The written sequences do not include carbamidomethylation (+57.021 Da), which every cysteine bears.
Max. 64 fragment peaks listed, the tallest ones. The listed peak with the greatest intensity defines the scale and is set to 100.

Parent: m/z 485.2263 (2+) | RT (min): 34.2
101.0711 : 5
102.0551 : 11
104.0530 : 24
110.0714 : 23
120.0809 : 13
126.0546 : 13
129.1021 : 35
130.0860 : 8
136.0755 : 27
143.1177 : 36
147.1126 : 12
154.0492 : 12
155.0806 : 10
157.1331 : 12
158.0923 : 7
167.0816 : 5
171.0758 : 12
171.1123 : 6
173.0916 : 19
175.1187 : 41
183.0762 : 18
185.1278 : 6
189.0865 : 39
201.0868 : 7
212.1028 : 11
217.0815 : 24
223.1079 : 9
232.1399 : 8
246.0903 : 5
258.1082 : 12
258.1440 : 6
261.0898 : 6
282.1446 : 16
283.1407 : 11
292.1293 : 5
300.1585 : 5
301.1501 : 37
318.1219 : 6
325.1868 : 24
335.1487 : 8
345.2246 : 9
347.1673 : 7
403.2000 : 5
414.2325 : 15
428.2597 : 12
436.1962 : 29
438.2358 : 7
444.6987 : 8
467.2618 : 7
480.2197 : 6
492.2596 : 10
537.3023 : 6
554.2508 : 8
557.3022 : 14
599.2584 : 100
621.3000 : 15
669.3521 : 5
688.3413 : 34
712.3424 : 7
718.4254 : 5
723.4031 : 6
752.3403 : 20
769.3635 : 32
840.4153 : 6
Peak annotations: 175.1187 y1, 335.1487 y2, 436.1962 y3, 599.2584 y4, 712.3424 y5, 769.3635 y6, 201.0868 b2, 258.1082 b3, 158.0923 y1-NH3, 318.1219 y2-NH3, 752.3403 y6-NH3, 183.0762 b2-H2O, 102.0551 a1, 173.0916 a2, 136.0755 immonium Y
Putative IDs:
1) EAGIYTCR (confidence 99%)
PTMs: only the fixed ones
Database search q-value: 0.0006
Order taken from the database: E1-A2

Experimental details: The study's record names Mus musculus and Rattus norvegicus. Conditions of this sample: material: brain membrane fraction; treatment: none (input membranes); method: Q Exactive HF-X, HCD top25. The digest was prepared with trypsin. Precursor fragmentation: HCD.